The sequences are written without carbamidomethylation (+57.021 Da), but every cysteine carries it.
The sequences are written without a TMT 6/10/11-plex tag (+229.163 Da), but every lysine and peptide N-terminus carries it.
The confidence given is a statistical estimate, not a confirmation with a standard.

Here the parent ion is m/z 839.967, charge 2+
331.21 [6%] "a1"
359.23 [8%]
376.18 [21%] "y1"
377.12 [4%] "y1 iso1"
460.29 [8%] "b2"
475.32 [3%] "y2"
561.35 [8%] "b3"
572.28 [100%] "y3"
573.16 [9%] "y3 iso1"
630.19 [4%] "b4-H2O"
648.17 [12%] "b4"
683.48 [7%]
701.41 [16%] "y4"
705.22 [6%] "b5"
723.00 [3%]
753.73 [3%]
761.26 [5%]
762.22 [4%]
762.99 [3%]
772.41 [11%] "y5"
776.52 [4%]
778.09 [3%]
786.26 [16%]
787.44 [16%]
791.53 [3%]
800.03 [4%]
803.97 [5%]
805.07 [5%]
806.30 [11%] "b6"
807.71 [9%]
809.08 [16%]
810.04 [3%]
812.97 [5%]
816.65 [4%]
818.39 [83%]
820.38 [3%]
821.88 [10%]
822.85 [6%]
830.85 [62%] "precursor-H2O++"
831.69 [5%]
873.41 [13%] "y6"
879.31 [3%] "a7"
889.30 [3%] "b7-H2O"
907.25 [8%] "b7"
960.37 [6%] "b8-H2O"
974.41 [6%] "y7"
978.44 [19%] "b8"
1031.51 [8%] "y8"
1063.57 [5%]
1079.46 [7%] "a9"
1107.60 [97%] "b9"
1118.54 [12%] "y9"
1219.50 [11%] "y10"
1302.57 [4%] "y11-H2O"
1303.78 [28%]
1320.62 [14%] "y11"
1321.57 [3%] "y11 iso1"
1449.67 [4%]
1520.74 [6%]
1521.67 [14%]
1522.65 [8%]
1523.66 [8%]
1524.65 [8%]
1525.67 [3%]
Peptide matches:
1. ETTSGTTAEPVK (prob. 99%)
Modified residues: only the fixed ones; Elemental formula: C66[13C]8H125N15[15N]2O26; Calculated monoisotopic mass: 1677.9191 Da; Cleavages seen: 11 of 11; Protein: Cyclin-dependent kinase 12 (Cdk12, Q14AX6); Protein positions: 1065-1076; Species: Mus musculus

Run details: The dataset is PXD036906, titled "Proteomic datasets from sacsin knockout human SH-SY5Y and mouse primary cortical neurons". Sample origin: Mus musculus. Enzymatic digestion was performed using trypsin. These are CID spectra. Low-resolution MS/MS; allow 0.5 m/z on fragment masses.